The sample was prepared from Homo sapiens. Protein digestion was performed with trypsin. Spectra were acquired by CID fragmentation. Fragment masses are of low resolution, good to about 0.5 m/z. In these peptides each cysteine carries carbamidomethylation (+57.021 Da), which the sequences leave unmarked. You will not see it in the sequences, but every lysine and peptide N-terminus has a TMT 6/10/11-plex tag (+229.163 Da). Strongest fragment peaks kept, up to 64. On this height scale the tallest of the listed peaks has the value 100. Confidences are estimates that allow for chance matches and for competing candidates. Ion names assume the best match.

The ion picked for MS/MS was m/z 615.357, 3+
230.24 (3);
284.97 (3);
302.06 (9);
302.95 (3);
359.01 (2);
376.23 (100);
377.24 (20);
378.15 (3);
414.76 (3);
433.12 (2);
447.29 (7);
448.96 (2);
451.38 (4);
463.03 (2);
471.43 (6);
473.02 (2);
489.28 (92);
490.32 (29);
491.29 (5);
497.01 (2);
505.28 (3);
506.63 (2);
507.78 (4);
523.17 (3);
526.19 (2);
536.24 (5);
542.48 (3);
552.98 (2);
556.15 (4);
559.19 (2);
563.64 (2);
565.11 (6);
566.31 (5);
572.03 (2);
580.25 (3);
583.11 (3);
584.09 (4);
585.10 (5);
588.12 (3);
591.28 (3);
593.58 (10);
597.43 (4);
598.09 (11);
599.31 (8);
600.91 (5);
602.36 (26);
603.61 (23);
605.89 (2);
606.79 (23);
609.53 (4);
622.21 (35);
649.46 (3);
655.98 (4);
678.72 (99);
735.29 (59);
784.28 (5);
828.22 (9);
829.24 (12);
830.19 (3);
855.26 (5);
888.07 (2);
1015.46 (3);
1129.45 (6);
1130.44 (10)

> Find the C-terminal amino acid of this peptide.
That is lysine (K).

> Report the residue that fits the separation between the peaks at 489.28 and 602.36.
The interval measures 113.08 and matches leucine or isoleucine (L/I), residue mass 113.08.

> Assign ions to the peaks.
[(376.23, "y1"), (489.28, "y2"), (602.36, "y3"), (302.06, "y3^2"), (593.58, "y8^2"), (828.22, "b6"), (414.76, "b6^2"), (507.78, "b7^2"), (1129.45, "b8"), (622.21, "b9^2"), (678.72, "b10^2"), (735.29, "b11^2"), (377.24, "y1 isotope"), (490.32, "y2 isotope")]

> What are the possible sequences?
PSDEGLWDILIK (confidence 98%)

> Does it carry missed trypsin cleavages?
No missed cleavages.

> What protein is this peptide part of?
Protein sidekick-2 (SDK2, Q58EX2), residues 1863 to 1874.

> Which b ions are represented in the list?
b6, b7, b8, b9, b10 and b11.

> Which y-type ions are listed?
y1, y2, y3 and y8.